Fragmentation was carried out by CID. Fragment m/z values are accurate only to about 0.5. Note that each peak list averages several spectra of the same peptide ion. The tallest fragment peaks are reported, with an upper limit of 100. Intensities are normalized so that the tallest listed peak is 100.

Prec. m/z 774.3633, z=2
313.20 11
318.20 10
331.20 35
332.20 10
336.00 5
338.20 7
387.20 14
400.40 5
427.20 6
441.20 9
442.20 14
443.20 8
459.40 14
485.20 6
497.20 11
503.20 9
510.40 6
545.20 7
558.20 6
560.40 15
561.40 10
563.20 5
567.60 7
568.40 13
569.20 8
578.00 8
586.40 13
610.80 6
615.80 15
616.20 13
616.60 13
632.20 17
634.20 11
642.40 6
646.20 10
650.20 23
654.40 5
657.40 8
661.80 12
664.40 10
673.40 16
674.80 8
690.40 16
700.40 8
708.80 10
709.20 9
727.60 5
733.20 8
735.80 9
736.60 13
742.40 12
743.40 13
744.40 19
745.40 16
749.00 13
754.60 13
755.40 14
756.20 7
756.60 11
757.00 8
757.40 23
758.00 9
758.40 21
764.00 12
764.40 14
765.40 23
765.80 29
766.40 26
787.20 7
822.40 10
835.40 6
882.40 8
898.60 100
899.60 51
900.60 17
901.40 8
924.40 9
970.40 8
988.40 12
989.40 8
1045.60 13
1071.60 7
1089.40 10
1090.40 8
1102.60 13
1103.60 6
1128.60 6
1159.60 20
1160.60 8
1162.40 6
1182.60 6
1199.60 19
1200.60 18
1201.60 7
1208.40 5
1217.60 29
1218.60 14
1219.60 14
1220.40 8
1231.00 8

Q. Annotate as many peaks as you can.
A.
- y8+, 898.60
- y8+ 13C, 899.60
- y3+, 331.20
- b12+, 1217.60
- b7+, 650.20
- parent-H2O++, 765.40
- y11+, 1159.60
- b12-H2O+, 1199.60
- b7-H2O+, 632.20
- y6+, 673.40
- y12++, 615.80
- y5+, 560.40
- b12+ 13C, 1218.60
- y4+, 459.40
- y4-NH3+, 442.20
- y10+, 1102.60
- y9+, 1045.60
- b10+, 988.40
- y3-H2O+, 313.20
- b3+, 318.20
- b11+, 1089.40
- b6+, 503.20
- y11+ 13C, 1160.60
- b11+ 13C, 1090.40
- b10+ 13C, 989.40
- b10-H2O+, 970.40
- b11-H2O+, 1071.60
- y10+ 13C, 1103.60
- b6-H2O+, 485.20

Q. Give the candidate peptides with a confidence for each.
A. MADAGGM(+15.99)PQLTQPSK
How sure: 0.99

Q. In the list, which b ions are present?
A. b3, b6, b7, b10, b11 and b12.

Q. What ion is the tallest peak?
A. m/z 898.60: y8+, the last 8 residues (PQLTQPSK), charge 1+.

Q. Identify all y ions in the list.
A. y3, y4, y5, y6, y8, y9, y10, y11 and y12.